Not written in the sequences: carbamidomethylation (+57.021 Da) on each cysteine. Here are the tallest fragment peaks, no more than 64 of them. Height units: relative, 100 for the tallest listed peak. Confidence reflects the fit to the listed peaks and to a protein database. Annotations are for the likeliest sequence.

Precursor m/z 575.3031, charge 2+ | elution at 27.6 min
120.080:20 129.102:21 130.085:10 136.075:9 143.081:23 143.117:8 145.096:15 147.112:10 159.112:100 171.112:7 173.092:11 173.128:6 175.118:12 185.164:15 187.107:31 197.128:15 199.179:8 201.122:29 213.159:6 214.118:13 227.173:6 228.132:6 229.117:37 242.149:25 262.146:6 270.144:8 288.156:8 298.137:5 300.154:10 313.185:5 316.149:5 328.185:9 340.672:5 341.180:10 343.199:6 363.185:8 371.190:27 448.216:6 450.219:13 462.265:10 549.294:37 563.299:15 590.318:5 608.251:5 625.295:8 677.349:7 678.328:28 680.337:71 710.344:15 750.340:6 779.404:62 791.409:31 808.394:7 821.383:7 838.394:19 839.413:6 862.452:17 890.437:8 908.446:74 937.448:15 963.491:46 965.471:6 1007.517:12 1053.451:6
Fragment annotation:
ion	m/z
y1 +R	175.118
y2 +S	262.146
y4 +TV	462.265
y5 +S	549.294
y6 +M	680.337
y6(2+)	340.672
y7 +V	779.404
y8 +E	908.446
y9 +V	1007.517
b2 +AA	143.081
b3 +V	242.149
b4 +E	371.190
y8-H2O	890.437
int STV-H2O	270.144
int STV	288.156
int AVE	300.154
int VEV	328.185
Likeliest peptide: AAVEVMSTVSR
P(correct): 0.99
Other possibilities: none in contention
Modifications: none
Chemical formula: C47H84N14O17S
Precursor mass error: +4.9 ppm
Share of listed intensity explained: 37%
Bond coverage: 8 of 10
Protein match: Ubiquitin carboxyl-terminal hydrolase 47 (CELE_T05H10.1, Q22240)
Location: 832-842
Neutral mass: 1148.592 Da
Order not shown by the fragments: T8-V9

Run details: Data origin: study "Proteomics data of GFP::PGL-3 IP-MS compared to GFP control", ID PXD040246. Derived from Caenorhabditis elegans. Recorded for this sample: material: embryos; treatment: heat stress (26 °C); extract: GFP-Trap immunoprecipitation. Digested with trypsin. Run on Orbitrap Exploris 480, fragmented with HCD.